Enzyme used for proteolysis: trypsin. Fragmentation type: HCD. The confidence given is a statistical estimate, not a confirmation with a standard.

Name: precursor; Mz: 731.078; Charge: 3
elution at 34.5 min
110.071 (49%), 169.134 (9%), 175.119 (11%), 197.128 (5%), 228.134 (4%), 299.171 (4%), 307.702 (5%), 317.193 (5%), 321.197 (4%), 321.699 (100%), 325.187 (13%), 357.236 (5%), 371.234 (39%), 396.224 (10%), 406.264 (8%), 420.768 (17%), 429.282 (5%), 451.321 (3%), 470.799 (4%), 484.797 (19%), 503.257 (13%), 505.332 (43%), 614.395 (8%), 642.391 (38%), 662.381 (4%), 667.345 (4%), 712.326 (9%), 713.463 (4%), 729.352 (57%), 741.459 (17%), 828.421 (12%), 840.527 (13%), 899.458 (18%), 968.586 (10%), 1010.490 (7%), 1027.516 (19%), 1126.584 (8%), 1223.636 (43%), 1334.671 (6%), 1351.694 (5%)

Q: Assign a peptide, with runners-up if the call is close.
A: [+304.2071]-TVHVVQPVQAVPEGEAAR
Est. probability: 99%
Next best: none found

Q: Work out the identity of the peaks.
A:
- 110.071: H immonium
- 169.134: internal PV-CO
- 175.119: y1
- 197.128: internal PV
- 228.134: internal VQ
- 299.171: internal VQA
- 317.193: y3
- 321.699: b3^2+
- 325.187: internal VQP
- 371.234: b4^2+
- 396.224: internal PVQA
- 406.264: b1
- 420.768: b5^2+
- 484.797: b6^2+
- 503.257: y5
- 505.332: b2
- 614.395: a3
- 642.391: b3
- 667.345: y13-H2O^2+
- 712.326: y7-NH3
- 713.463: a4
- 729.352: y7
- 741.459: b4
- 828.421: y8
- 840.527: b5
- 899.458: y9
- 968.586: b6
- 1010.490: y10-NH3
- 1027.516: y10
- 1126.584: y11
- 1223.636: y12
- 1334.671: y13-NH3
- 1351.694: y13

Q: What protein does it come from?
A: ETS-related transcription factor Elf-1 (ELF1, P32519), residues 385 to 402.

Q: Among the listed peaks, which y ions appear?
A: y1, y3, y5, y7, y8, y9, y10, y11, y12 and y13.

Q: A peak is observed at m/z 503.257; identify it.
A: The peak at m/z 503.257 belongs to y5, i.e. the last 5 residues (GEAAR), charge 1+.

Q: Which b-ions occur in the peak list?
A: b1, b2, b3, b4, b5 and b6.